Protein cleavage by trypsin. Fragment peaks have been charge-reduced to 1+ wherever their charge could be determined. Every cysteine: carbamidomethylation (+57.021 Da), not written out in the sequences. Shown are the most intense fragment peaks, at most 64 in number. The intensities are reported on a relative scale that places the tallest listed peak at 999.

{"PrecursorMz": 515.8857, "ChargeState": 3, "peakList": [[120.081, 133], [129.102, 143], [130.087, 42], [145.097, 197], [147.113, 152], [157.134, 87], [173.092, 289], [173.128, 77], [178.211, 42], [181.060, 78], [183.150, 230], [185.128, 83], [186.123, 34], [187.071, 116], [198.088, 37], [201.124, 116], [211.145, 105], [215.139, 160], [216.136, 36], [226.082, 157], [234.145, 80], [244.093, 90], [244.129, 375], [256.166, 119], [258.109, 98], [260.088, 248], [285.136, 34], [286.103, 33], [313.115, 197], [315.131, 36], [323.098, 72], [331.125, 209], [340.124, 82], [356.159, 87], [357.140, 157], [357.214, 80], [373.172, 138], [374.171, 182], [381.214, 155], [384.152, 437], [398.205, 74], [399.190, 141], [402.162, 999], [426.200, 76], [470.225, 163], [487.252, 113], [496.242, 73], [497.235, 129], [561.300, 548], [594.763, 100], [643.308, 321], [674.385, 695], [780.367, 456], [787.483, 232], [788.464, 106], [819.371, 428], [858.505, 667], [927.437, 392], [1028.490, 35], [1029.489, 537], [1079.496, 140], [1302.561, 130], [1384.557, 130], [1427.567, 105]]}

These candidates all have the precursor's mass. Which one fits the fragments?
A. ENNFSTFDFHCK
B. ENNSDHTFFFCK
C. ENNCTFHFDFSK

Option: C; peptide: ENNCTFHFDFSK.

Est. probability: 99%
Peak annotations: 147.113: y1, 234.145: y2, 381.214: y3, 496.242: y4, 643.308: y5, 780.367: y6, 927.437: y7, 1028.490: y8, 594.763: y9 2+, 1302.561: y10, 244.093: b2, 129.102: y1-H2O, 130.087: y1-NH3, 216.136: y2-H2O, 226.082: b2-H2O, 340.124: b3-H2O, 120.081: imm F